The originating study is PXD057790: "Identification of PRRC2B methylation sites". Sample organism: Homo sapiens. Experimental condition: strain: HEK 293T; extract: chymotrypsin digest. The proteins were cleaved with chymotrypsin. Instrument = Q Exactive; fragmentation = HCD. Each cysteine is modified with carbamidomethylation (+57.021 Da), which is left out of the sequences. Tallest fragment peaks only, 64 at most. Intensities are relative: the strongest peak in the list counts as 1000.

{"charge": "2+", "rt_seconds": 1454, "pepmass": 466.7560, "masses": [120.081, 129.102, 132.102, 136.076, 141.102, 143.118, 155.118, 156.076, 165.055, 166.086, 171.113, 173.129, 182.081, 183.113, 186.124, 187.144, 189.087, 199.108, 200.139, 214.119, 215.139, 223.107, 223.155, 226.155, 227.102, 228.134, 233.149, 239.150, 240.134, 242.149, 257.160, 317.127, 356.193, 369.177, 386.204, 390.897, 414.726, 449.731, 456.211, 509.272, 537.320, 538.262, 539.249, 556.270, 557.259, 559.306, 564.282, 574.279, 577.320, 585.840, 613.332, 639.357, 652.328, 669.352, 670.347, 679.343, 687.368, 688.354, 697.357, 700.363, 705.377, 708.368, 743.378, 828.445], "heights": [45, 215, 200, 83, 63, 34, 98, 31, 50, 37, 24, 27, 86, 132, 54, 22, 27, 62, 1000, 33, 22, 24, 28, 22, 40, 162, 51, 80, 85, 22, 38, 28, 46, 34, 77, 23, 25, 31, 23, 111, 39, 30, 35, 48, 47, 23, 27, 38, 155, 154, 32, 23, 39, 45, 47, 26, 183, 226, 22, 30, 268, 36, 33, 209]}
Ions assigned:
y1	132.102
y2	233.149
y5	577.320
y6	705.377
b2	228.134
b3	356.193
b5	613.332
b6	700.363
y2-H2O	215.139
y5-H2O	559.306
y6-H2O	687.368
y6-NH3	688.354
a2	200.139
int. ST	189.087
int. IQ	242.149
int. QK	257.160
int. QKE	386.204
Sequences that fit:
1) NIQKESTL - very strong
Modifications: none
Explained intensity: 50%
Order taken from the database: N1-I2, K4-E5